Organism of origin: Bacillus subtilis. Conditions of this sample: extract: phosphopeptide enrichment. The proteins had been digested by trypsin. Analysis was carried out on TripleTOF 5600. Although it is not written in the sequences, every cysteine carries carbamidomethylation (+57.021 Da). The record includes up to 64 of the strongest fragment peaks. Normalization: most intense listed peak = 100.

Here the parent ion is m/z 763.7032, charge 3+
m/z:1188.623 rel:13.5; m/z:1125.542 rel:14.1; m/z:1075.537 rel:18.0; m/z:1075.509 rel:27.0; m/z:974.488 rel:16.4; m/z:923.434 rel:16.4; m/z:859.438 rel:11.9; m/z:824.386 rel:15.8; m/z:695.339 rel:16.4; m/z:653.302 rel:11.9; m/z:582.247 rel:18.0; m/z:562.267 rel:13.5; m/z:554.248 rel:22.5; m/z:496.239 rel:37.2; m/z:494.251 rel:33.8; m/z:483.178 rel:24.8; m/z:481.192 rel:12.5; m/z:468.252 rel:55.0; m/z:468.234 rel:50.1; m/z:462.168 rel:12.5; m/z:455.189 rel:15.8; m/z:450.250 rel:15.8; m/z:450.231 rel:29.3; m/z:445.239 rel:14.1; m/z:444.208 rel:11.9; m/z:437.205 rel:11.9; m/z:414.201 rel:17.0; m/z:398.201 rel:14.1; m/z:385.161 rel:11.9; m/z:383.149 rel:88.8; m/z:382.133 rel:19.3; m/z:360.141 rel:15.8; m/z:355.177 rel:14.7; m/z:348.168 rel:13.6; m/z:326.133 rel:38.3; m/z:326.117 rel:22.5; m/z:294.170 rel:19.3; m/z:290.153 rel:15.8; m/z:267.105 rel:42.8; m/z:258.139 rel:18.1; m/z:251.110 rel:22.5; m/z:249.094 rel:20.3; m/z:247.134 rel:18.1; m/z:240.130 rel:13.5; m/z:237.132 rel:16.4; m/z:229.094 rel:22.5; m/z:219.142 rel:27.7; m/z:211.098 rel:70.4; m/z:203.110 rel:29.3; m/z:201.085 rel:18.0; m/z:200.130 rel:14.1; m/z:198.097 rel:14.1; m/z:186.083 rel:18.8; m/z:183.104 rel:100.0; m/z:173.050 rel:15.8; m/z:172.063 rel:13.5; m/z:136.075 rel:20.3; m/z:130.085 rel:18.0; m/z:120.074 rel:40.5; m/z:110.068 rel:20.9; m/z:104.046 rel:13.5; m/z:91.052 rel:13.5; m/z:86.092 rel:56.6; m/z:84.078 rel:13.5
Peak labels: y4 at 494.251; y7 +EHV at 859.438; y9 +TD at 1075.509; b3 +[Gln->pyro-Glu]-QVD at 326.133; b4 +G at 383.149; b5 +I at 496.239; y1-NH3 at 130.085; y3-H2O^2 at 203.110
Potential peptides:
  [Gln->pyro-Glu]-QVDGIVFMGGNITDEHVAEFK [0.90]
Modifications: cyclisation to pyroglutamate on the N-terminus
Elemental formula: C102H153N25O33S
Monoisotopic mass: 2288.0783 Da
Mass error: +4.1 ppm
Share of listed intensity explained: 19%
Backbone bonds with an ion: 6 of 20
Precursor neutral mass: 2288.088 Da